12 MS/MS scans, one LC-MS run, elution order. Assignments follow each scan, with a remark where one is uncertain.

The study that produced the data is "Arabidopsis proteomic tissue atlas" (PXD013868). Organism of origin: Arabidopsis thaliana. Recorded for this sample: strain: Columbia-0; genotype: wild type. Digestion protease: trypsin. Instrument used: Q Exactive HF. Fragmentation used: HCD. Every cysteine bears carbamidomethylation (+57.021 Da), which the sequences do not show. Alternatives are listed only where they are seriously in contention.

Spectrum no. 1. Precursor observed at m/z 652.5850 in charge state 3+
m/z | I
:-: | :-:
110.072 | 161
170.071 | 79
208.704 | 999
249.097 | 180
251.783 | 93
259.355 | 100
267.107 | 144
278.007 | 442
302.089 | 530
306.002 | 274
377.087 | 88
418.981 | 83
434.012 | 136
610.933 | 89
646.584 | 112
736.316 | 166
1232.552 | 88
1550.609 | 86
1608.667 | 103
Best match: EHMQYCM(ox)SHPEEM(ox)SK
Probability correct: 35%
Other possibilities: EHM(ox)QYCMSHPEEM(ox)SK [25%]; none of these [40%]
Localization is not certain.
Annotation for the leading candidate: 736.316 is y6, 267.107 is b2 +EH, 249.097 is b2-H2O, 646.584 is p-H2O+++, 110.072 is imm(H)

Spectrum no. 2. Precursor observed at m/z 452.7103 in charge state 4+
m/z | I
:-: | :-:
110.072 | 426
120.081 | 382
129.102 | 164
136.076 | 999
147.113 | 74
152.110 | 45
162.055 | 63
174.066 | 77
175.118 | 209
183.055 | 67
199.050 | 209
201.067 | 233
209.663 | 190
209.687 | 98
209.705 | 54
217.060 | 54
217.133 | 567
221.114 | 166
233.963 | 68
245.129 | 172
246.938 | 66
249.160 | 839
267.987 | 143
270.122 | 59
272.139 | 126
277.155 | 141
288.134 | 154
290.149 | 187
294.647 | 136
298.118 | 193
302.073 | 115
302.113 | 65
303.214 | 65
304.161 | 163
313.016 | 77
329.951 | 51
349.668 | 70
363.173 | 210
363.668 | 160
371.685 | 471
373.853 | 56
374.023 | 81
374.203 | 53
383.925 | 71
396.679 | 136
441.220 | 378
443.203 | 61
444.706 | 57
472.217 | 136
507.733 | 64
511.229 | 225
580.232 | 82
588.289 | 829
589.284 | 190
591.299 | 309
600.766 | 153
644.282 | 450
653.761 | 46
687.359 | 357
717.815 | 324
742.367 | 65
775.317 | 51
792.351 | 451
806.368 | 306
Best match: IYPFSGEAHGSDEDRK
Probability correct: 99%
Other possibilities: none
Chemical formula: C78H114N22O28
Annotation: 147.113 is y1 +K, 303.214 is y2 +R, 152.110 is y2++, 806.368 is y7, 472.217 is y8++ +H, 507.733 is y9++ +A, 600.766 is y11++ +GE, 644.282 is y12++ +S, 717.815 is y13++ +F, 511.229 is y14+++ +P, 277.155 is b2 +IY, 374.203 is b3 +P, 129.102 is y1-H2O, 249.160 is a2, 110.072 is imm(H), 120.081 is imm(F), 136.076 is imm(Y)

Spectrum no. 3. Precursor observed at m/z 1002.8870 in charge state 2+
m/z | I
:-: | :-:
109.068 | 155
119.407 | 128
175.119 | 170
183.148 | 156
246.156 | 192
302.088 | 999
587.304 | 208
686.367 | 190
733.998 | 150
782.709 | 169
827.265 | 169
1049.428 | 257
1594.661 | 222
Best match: SGGEGECYM(ox)CGDVGHFAR
Probability correct: 60%
Other possibilities: none of these [40%]
Annotation: 175.119 is y1 +R, 246.156 is y2 +A, 587.304 is y5 +GHF, 686.367 is y6 +V

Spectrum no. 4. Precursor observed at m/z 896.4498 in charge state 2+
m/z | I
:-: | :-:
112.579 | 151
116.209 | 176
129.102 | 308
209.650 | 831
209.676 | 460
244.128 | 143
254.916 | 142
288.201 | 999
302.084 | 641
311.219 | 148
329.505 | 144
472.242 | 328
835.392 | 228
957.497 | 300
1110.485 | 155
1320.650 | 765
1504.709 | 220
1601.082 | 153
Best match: DIKDPEHPNTLEDLR
Probability correct: 60%
Other possibilities: none of these [40%]
Annotation: 288.201 is y2 +LR, 957.497 is y8, 1320.650 is y11 +PEH, 472.242 is b4, 835.392 is b7 +PEH, 244.128 is internal-KD

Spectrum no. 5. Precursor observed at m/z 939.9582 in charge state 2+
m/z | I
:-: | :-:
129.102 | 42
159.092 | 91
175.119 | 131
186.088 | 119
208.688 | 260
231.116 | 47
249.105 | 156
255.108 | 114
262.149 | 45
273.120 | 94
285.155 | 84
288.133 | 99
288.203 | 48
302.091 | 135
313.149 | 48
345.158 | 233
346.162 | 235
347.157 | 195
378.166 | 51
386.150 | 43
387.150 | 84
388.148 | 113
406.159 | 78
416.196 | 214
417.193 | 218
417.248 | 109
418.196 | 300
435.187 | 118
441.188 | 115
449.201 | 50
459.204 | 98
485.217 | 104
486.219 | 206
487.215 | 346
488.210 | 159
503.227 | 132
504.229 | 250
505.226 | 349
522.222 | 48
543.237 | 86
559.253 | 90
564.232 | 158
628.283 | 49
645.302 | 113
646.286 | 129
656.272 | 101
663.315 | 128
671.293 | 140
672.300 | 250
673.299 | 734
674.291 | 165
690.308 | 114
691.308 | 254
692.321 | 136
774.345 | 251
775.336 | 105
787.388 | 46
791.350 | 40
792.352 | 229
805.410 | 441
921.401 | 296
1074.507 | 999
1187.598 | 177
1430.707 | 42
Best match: TFEADKIPTDEEQLSR
Probability correct: 90%
Other possibilities: none
Chemical formula: C80H127N21O31
Annotation: 175.119 is y1 +R, 262.149 is y2 +S, 1074.507 is y9, 1187.598 is y10 +I, 1430.707 is y12 +DK, 378.166 is b3 +TFE, 449.201 is b4 +A, 564.232 is b5 +D, 692.321 is b6 +K, 805.410 is b7 +I, 231.116 is b2-H2O, 787.388 is b7-H2O, 387.150 is internal-EEQ

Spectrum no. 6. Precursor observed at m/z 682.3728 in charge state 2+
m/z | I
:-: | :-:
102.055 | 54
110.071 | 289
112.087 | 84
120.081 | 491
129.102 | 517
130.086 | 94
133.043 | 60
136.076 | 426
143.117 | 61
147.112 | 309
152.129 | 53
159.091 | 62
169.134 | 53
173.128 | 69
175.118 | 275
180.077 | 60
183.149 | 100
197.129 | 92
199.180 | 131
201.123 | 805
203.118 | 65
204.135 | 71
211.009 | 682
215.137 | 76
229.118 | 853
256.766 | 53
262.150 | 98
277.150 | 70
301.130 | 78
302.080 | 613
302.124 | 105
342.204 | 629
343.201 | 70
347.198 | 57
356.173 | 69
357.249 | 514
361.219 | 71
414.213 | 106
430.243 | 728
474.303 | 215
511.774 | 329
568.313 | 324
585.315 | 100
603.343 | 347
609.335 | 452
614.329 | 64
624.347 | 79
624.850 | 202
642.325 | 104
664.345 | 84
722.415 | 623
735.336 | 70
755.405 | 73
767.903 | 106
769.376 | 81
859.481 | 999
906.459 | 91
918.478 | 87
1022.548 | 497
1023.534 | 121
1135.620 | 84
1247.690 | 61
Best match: DILYHLYVTAR
Probability correct: 99%
Other possibilities: none
Chemical formula: C64H98N16O17
Annotation: 175.118 is y1 +R, 347.198 is y3 +TA, 609.335 is y5 +YV, 722.415 is y6 +L, 859.481 is y7 +H, 430.243 is y7++, 1022.548 is y8 +Y, 511.774 is y8++, 1135.620 is y9 +L, 568.313 is y9++, 624.850 is y10++ +I, 229.118 is b2 +DI, 342.204 is b3 +L, 642.325 is b5 +YH, 755.405 is b6 +L, 918.478 is b7 +Y, 201.123 is a2, 614.329 is a5, 301.130 is internal-YH, 414.213 is internal-LYH, 110.071 is imm(H), 112.087 is imm(R-NH3), 136.076 is imm(Y)

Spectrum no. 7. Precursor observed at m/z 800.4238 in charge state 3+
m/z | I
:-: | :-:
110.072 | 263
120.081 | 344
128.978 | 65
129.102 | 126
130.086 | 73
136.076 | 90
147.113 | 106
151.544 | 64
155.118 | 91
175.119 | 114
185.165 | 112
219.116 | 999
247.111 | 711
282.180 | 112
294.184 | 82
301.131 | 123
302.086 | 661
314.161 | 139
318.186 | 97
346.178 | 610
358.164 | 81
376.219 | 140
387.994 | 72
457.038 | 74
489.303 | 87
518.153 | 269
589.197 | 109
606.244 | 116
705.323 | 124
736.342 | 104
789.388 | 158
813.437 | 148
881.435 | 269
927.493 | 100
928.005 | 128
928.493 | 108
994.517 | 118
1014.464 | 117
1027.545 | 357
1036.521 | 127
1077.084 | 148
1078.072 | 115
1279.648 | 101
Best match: M(ox)VVSLVEPIHLEPHNLALEDK
Probability correct: 90%
Other possibilities: none
Chemical formula: C107H175N27O33S
Annotation: 147.113 is y1 +K, 813.437 is y14++, 927.493 is y16++ +VE, 1027.545 is y18++ +SL, 1077.084 is y19++ +V, 247.111 is b2 +M(ox)V, 346.178 is b3 +V, 129.102 is y1-H2O, 130.086 is y1-NH3, 282.180 is b3-CH4SO, 219.116 is a2, 318.186 is a3, 358.164 is internal-LED, 110.072 is imm(H)
Looks chimeric with: ESGM(ox)DALDNYLQTK, charge 2, m/z 800.86; its peaks: 376.219 is y3, 489.303 is y4, 881.435 is y7, 994.517 is y8

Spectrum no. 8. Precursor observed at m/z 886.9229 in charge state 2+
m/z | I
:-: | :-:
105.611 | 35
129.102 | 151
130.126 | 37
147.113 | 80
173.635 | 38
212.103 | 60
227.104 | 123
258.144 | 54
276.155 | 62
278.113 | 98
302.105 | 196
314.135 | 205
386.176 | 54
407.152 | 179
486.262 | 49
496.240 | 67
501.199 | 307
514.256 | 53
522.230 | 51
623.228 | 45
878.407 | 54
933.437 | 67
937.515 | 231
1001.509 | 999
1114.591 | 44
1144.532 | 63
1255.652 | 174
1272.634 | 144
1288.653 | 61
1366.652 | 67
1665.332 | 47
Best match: NRDDPELNLLADMEK
Probability correct: 90%
Other possibilities: none
Chemical formula: C73H121N21O28S
Annotation: 147.113 is y1 +K, 276.155 is y2 +E, 522.230 is y4 +DM, 1272.634 is y11, 386.176 is b3 +NRD, 501.199 is b4 +D, 1366.652 is b12, 129.102 is y1-H2O, 258.144 is y2-H2O, 878.407 is p-NH3++

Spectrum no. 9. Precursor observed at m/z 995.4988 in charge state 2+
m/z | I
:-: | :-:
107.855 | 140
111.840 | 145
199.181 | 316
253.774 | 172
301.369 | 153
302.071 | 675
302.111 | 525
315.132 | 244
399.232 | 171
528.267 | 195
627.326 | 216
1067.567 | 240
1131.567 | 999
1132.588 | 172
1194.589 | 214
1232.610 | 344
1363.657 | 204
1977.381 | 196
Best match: LIDGEVMTPAQVAEELM(ox)K
Probability correct: 60%
Other possibilities: none of these [40%]
Annotation: 1131.567 is y10, 1232.610 is y11 +T, 1363.657 is y12 +M, 528.267 is b5, 627.326 is b6 +V, 1067.567 is y10-CH4SO, 199.181 is a2

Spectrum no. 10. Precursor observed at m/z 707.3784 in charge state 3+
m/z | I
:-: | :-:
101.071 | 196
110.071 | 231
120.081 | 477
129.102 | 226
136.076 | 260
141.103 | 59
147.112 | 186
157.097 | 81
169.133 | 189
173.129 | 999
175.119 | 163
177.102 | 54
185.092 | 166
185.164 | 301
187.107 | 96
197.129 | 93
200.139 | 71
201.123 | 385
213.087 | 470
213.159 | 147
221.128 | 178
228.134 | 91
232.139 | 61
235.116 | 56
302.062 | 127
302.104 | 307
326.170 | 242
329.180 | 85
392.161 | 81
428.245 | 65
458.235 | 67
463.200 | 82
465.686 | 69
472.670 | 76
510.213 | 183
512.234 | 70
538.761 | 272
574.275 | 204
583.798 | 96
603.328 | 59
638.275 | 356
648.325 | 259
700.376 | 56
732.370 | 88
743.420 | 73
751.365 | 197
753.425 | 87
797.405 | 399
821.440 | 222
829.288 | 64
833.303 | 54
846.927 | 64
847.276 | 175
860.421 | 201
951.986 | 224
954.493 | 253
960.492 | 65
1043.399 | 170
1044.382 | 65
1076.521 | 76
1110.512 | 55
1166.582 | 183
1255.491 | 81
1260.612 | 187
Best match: TVQVVPHVTDAIQEWIER
Probability correct: 99%
Other possibilities: none
Chemical formula: C95H150N26O29
Annotation: 175.119 is y1 +R, 603.328 is y4 +WIE, 732.370 is y5 +E, 860.421 is y6 +Q, 1260.612 is y10, 797.405 is y13++ +PHV, 846.927 is y14++ +V, 960.492 is y16++ +QV, 201.123 is b2 +TV, 329.180 is b3 +Q, 428.245 is b4 +V, 951.986 is y16-NH3++, 743.420 is b7-H2O, 173.129 is a2, 101.071 is imm(Q), 110.071 is imm(H)

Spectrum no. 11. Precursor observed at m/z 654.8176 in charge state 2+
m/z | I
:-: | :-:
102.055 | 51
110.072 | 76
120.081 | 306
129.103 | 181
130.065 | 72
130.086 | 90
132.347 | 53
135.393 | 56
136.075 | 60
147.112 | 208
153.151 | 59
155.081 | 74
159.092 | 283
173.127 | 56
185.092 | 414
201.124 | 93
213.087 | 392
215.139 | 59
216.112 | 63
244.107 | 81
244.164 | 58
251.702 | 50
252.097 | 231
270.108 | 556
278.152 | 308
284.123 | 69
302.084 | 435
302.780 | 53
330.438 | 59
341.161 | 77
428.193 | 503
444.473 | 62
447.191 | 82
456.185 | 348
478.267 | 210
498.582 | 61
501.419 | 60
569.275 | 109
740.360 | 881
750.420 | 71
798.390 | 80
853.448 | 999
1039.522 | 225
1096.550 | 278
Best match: DPGWIFDTVMK
Probability correct: 99%
Other possibilities: none
Chemical formula: C61H89N13O17S
Annotation: 147.112 is y1 +K, 278.152 is y2 +M, 478.267 is y4 +TV, 740.360 is y6 +FD, 853.448 is y7 +I, 1039.522 is y8 +W, 1096.550 is y9 +G, 213.087 is b2 +DP, 270.108 is b3 +G, 456.185 is b4 +W, 569.275 is b5 +I, 129.103 is y1-H2O, 130.086 is y1-NH3, 252.097 is b3-H2O, 185.092 is a2, 428.193 is a4, 155.081 is internal-PG, 173.127 is internal-TV-CO, 201.124 is internal-TV, 216.112 is internal-GW-CO, 244.107 is internal-GW, 341.161 is internal-PGW, 447.191 is internal-DTVM, 120.081 is imm(F), 159.092 is imm(W)

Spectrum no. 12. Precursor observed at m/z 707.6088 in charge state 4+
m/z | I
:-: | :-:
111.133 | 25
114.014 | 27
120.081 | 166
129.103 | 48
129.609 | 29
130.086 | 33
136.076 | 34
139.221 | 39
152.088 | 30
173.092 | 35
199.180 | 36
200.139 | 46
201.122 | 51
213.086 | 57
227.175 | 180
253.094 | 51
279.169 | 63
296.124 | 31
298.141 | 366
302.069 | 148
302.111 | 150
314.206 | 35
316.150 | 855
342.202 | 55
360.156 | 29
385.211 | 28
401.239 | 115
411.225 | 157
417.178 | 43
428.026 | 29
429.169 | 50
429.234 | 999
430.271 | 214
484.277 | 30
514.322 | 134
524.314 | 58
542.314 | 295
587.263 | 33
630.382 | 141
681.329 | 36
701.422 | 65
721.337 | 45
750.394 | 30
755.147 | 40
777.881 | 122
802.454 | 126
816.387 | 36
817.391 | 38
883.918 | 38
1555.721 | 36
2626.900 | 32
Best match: DHSDLLVEFTHFLPDTSATASIPSVK
Probability correct: 90%
Other possibilities: none
Chemical formula: C127H195N31O42
Annotation: 430.271 is y4, 630.382 is y6 +SI, 701.422 is y7 +A, 802.454 is y8 +T, 253.094 is b2 +DH, 681.329 is b6, 721.337 is b12++, 777.881 is b13++ +L, 883.918 is b15++ +PD, 129.103 is y1-H2O, 130.086 is y1-NH3, 342.202 is y7-H2O++, 817.391 is b14-H2O++, 298.141 is internal-SDL-H2O, 316.150 is internal-SDL, 385.211 is internal-SIPS, 429.234 is internal-SDLL, 120.081 is imm(F)